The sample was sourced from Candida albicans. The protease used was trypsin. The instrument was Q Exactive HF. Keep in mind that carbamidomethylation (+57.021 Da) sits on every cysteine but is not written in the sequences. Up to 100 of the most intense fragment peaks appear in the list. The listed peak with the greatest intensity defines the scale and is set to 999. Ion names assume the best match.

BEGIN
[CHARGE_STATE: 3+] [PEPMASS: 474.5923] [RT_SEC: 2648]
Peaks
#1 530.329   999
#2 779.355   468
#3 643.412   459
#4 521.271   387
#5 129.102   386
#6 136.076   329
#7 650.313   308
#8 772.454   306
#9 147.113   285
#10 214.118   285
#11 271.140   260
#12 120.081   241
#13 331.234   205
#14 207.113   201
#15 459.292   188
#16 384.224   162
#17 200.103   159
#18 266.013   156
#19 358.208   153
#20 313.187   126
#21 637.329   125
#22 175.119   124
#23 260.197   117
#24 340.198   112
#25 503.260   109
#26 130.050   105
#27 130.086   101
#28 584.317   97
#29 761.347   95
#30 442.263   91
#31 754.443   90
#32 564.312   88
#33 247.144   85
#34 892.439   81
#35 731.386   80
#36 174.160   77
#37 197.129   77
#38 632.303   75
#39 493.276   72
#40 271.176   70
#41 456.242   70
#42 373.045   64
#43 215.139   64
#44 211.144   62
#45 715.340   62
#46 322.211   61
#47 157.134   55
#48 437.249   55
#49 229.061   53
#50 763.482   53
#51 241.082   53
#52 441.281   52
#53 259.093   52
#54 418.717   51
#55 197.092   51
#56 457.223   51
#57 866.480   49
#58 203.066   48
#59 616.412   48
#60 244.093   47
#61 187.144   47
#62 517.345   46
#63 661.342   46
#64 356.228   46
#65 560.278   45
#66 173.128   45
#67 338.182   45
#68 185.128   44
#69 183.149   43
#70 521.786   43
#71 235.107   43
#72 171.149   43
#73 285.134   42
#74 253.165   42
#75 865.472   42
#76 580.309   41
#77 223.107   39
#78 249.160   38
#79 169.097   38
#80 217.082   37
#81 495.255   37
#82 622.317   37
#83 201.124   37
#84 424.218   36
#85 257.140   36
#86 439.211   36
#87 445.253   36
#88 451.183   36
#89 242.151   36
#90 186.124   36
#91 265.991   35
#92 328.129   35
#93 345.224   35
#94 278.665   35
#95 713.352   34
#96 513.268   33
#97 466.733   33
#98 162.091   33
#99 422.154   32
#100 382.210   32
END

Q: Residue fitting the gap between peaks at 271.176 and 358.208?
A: Peak-to-peak difference 87.032; matches serine (S), residue mass 87.032.

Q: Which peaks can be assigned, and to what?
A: y1 = 147.11; y2 = 260.20; y3 = 331.23; y4 = 459.29; y5 = 530.33; y6 = 643.41; y6++ = 322.21; y7 = 772.45; b3 = 271.18; b4 = 358.21; b5 = 521.27; b6 = 650.31; b7 = 779.36; b8 = 892.44; y1-H2O = 129.10; y1-NH3 = 130.09; y4-H2O = 441.28; y4-NH3 = 442.26; y7-H2O = 754.44; b3-H2O = 253.17; b4-H2O = 340.20; b5-H2O = 503.26; b6-H2O = 632.30; b7-H2O = 761.35; a5 = 493.28; a6 = 622.32; IA-CO internal = 157.13; IA internal = 185.13; AQ internal = 200.10; EE-H2O internal = 241.08; EE internal = 259.09; AQA internal = 271.14; IAQ internal = 313.19; IAQA internal = 384.22; YEE internal = 422.15; ASYE internal = 451.18; Y immonium = 136.08

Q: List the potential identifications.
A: KAASYEEIAQAIK
Certainty: 0.99

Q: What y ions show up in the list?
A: y1, y2, y3, y4, y5, y6 and y7.